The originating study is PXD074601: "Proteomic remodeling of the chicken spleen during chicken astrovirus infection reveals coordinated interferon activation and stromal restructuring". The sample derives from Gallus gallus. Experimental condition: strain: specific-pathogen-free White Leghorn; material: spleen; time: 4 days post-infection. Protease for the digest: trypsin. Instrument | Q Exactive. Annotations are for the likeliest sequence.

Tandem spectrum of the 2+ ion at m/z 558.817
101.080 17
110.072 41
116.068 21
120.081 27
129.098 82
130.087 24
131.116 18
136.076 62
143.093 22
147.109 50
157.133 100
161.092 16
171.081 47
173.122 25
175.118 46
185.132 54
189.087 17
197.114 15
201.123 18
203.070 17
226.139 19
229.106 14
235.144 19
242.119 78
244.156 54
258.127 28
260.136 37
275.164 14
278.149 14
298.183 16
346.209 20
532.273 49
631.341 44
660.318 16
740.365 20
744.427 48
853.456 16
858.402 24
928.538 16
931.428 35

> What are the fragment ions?
346.209 y3 +AQK, 532.273 y5 +GE, 631.341 y6 +V, 744.427 y7 +L, 928.538 y9 +AI, 189.087 b2 +ST, 130.087 y1-NH3, 258.127 y5-NH3^2, 161.092 a2

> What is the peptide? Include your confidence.
STAILVGEAQK (prob. 0.99)

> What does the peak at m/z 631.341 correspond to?
The signal at m/z 631.341 is annotated y6: the last 6 residues (VGEAQK), charge 1+.